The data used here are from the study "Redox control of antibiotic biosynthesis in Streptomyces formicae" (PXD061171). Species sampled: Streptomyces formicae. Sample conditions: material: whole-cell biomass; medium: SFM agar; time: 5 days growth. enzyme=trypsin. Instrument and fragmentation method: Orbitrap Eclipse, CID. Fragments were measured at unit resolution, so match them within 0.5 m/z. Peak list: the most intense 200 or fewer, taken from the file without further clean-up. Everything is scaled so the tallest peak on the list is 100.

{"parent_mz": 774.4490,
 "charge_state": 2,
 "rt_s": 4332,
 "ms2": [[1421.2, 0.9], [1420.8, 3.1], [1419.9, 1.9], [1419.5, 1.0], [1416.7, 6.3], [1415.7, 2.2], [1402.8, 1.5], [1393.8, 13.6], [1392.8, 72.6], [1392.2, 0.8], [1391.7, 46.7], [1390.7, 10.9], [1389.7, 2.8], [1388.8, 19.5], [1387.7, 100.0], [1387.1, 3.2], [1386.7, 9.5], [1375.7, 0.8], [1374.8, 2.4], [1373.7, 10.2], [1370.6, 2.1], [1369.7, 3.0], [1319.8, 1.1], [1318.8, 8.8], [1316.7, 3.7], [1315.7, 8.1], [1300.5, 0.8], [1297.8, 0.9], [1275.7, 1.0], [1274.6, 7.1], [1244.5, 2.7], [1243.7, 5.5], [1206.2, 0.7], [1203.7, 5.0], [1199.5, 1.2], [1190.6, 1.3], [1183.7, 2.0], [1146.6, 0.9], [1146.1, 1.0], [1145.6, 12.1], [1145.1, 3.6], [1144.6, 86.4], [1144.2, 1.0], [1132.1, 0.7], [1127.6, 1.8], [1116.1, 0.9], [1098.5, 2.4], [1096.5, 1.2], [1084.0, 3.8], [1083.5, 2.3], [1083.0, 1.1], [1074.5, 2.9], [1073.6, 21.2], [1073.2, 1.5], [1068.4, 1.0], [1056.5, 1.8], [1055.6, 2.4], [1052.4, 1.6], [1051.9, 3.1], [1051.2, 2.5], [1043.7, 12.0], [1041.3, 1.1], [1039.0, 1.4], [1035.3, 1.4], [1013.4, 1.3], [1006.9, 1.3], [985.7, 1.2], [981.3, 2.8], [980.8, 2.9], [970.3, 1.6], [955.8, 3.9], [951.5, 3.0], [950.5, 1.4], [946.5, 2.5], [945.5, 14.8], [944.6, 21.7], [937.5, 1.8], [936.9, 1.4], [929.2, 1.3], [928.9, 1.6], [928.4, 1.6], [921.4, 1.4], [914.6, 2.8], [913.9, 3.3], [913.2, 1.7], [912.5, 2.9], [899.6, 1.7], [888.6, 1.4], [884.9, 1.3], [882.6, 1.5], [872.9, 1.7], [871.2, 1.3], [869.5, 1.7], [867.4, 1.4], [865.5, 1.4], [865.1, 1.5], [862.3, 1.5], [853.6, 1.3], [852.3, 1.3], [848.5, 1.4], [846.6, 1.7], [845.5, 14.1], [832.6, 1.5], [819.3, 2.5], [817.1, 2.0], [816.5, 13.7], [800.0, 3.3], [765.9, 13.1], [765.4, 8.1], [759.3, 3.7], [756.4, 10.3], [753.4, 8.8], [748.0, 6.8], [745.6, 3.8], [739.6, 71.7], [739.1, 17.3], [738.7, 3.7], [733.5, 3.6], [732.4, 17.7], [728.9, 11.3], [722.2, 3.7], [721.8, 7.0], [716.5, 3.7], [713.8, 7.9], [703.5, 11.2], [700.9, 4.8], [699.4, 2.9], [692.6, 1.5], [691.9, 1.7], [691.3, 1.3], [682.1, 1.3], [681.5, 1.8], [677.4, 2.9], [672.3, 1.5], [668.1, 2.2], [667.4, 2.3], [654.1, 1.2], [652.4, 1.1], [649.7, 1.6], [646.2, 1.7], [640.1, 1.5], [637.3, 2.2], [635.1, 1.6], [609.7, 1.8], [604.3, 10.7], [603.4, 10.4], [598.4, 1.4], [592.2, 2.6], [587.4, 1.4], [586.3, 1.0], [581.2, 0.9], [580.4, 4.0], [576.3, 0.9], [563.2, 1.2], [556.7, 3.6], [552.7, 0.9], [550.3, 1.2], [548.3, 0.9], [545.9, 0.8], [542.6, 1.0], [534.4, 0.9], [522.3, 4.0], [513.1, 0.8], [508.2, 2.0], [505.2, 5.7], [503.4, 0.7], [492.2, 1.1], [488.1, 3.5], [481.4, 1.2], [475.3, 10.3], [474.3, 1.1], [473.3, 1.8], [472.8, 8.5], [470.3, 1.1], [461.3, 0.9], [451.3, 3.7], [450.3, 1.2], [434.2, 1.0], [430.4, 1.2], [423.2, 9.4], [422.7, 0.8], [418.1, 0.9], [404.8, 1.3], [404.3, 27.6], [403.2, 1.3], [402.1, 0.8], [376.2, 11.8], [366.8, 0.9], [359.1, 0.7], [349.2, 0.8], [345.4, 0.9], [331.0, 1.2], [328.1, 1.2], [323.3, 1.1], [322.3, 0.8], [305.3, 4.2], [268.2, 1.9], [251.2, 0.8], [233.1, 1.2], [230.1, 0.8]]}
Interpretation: [TMTpro]-VAQEIVVC[Carbamidomethyl]AVR
Estimated probability: 0.99
Mods: a TMTpro tag on the N-terminus and carbamidomethylation on C8; Molecular formula: C61[13C]7H119N17[15N]2O19S; Monoisotopic mass: 1546.8826 Da; Bonds covered: 10 of 10; Protein: Asparagine--tRNA ligase related protein (KY5_0488c, A0A291Q1Z2); Organism: Streptomyces formicae
Peak assignments:
  376.2 a1
  404.3 b1
  475.3 b2
  505.2 y4
  603.4 b3
  604.3 y5
  703.5 y6
  732.4 b4
  733.5 b4 M+1
  765.4 parent-H2O²⁺
  816.5 y7
  845.5 b5
  846.6 b5 M+1
  944.6 b6
  945.5 y8
  946.5 y8 M+1
  1043.7 b7
  1055.6 y9-H2O
  1056.5 y9-H2O M+1
  1073.6 y9
  1074.5 y9 M+1
  1144.6 y10
  1203.7 b8
  1274.6 b9
  1275.7 b9 M+1
  1373.7 b10
  1374.8 b10 M+1